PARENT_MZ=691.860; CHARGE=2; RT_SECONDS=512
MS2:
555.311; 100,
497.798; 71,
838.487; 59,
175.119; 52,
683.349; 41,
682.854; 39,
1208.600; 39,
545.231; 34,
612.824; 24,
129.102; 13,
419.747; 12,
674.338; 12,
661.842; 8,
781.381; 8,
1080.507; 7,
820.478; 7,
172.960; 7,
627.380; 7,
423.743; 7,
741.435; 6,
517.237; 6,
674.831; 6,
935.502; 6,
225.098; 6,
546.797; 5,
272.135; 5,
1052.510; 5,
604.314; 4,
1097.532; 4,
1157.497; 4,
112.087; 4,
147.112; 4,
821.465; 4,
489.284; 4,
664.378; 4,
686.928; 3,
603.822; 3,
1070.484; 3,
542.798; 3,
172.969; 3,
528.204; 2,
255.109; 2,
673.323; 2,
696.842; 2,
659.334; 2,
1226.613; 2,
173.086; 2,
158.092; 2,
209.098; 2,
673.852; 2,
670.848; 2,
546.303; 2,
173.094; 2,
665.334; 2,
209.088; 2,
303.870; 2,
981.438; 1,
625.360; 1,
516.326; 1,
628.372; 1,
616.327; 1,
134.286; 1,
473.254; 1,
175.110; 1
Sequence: ASN[Deamidated]DRPPGAGGVKR [99%]
Molecular formula: C56H95N21O20
Share of listed intensity explained: 79%
Protein match: Adenylosuccinate synthetase isozyme 1 (ADSS1, Q8N142)
Residues: 6-19
Order not fixed by the main ion series: A1-S2, P7-A9
Fragment assignments: y11²⁺ (555.311), y10²⁺ (497.798), y9 (838.487), y1 (175.119), precursor-NH3²⁺ (683.349), precursor-H2O²⁺ (682.854), b13 (1208.600), b5 (545.231), y12²⁺ (612.824), y9²⁺ (419.747), b12 (1080.507), y8 (741.435), a5 (517.237), y11-NH3²⁺ (546.797), int(DR) (272.135), a12 (1052.510), y12-NH3²⁺ (604.314), imm(R-NH3) (112.087), y9-NH3 (821.465), y10-NH3²⁺ (489.284), y12-H2O²⁺ (603.822), b5-NH3 (528.204), y1-NH3 (158.092), y11-H2O²⁺ (546.303), b11 (981.438), y5 (516.326)

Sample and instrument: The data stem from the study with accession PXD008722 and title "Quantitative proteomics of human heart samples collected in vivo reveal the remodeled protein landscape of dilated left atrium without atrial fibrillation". The sample under study is from Homo sapiens. Sample details: material: right atrium biopsy; clinical group: mitral valve regurgitation; fraction: 9. Proteolysis was carried out with trypsin. Which instrument and fragmentation? Q Exactive and HCD.